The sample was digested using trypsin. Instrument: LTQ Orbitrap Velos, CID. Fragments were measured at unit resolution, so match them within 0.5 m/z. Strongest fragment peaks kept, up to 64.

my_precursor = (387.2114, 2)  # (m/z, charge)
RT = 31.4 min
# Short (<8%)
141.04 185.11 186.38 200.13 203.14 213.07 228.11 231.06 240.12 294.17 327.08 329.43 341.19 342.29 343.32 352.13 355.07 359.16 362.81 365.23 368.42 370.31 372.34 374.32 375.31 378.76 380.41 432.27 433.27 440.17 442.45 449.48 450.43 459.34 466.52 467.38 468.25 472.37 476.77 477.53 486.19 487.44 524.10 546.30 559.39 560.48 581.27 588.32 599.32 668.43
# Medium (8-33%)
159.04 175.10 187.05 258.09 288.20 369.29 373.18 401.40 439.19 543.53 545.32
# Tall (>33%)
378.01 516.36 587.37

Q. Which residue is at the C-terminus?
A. Arginine, R.

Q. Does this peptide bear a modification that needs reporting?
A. No, none.

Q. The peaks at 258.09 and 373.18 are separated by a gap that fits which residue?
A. A difference of 115.09 is observed; it matches aspartate (D), residue mass 115.03.

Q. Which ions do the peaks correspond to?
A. 159.04 a2+ | 175.10 y1+ | 187.05 b2+ | 240.12 b3-H2O+ | 258.09 b3+ | 288.20 y2+ | 373.18 b4+ | 374.32 b4+ isotope | 378.01 precursor-H2O++ | 401.40 y3+ | 468.25 b5-H2O+ | 486.19 b5+ | 516.36 y4+ | 581.27 b6-H2O+ | 587.37 y5+ | 588.32 y5+ isotope | 599.32 b6+

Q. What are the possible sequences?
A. {"DAADLIR": 0.99}

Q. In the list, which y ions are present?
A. y1, y2, y3, y4 and y5.

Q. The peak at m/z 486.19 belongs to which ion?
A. You are looking at b5+ at m/z 486.19, which corresponds to the first 5 residues (DAADL), charge 1+.

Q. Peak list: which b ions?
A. b2, b3, b4, b5 and b6.